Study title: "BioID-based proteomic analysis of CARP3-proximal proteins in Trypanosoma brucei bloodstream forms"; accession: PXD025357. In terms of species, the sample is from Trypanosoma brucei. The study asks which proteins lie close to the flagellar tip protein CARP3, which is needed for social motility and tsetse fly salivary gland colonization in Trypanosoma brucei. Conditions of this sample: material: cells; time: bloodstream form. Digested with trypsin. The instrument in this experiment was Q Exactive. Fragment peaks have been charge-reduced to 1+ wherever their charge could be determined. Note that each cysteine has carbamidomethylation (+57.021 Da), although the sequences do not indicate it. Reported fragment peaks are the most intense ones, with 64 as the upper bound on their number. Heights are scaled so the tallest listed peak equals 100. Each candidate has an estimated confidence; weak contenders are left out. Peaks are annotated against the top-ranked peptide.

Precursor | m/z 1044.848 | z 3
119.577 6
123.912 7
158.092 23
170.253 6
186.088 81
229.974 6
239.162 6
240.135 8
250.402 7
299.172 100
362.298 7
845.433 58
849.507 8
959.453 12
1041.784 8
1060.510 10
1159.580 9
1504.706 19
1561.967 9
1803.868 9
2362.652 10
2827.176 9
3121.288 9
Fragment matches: 299.172 -> b3 | 186.088 -> b2 | 845.433 -> y8 | 158.092 -> a2 | 1504.706 -> y14 | 1060.510 -> y10 | 1803.868 -> y17 | 1159.580 -> y11
Sequence: NAIQSATEAACLVLSVDETVTNPESEAGKK - 0.60
Measured neutral mass: 3131.522 Da